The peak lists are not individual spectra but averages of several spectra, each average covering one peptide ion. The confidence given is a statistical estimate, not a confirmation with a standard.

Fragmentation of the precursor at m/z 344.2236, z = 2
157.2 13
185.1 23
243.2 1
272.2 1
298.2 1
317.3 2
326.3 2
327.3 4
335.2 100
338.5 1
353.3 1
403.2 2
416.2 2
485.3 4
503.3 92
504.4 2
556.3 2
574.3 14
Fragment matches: 317.3 y_3 +VAK, 416.2 y_4 +V, 503.3 y_5 +S, 574.3 y_6 +A, 185.1 b_2 +LA, 485.3 y_5-H2O, 157.2 a_2, 335.2 precursor-H2O++, 504.4 y_5 13C
Peptide call: LASVVAK (98%)
PTMs: none
Calculated mass: 686.4327 Da
Share of listed intensity explained: 94%
Cleavages seen: 4 of 6

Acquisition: The specimen is from Schizosaccharomyces pombe. Precursors were fragmented using CID. Fragments were measured at unit resolution, so match them within 0.5 m/z.